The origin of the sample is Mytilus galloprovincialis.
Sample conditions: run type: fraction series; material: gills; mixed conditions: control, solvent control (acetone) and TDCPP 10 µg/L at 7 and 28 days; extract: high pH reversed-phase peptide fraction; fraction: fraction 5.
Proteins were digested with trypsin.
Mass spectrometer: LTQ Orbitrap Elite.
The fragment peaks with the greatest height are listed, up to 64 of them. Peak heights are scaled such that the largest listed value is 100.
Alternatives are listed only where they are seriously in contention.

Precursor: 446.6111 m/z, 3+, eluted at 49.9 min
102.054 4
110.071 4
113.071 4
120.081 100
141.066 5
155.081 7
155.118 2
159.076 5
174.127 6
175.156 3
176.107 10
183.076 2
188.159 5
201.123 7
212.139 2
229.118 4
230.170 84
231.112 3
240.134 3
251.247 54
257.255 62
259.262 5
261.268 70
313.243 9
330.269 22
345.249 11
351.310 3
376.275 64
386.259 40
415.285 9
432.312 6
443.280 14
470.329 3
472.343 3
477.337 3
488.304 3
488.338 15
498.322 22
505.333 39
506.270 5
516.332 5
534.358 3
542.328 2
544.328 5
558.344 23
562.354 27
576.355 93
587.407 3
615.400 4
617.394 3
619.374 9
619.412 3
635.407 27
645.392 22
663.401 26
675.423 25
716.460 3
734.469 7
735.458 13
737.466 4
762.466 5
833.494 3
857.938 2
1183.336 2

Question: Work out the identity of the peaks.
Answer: 376.275: y1 +K[TMT6plex] | 576.355: y3 +EA | 675.423: y4 +V | 833.494: y6 +GT | 505.333: b2 +FK[TMT6plex] | 562.354: b3 +G | 663.401: b4 +T | 762.466: b5 +V | 558.344: y3-H2O | 488.304: b2-NH3 | 645.392: b4-H2O | 477.337: a2 | 534.358: a3 | 635.407: a4 | 141.066: internal GT-H2O | 159.076: internal GT | 201.123: internal TV | 229.118: internal VE | 415.285: internal K[TMT6plex]G | 498.322: internal K[TMT6plex]GT-H2O | 516.332: internal K[TMT6plex]GT | 615.400: internal K[TMT6plex]GTV | 102.054: imm(E) | 120.081: imm(F) | 230.170: intact tag

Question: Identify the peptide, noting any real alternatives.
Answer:
* FK[TMT6plex]GTVEAK[TMT6plex] | confident

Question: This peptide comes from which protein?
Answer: Glyceraldehyde-3-phosphate dehydrogenase (MGAL_10B004219, A0A8B6DZ81), residues 54 to 61; it is shared, with other genes numbering 1.

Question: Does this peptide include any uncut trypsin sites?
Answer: Number missed: 1, directly after K2.

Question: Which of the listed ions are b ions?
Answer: b2, b3, b4 and b5.

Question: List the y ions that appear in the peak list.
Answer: y1, y3, y4 and y6.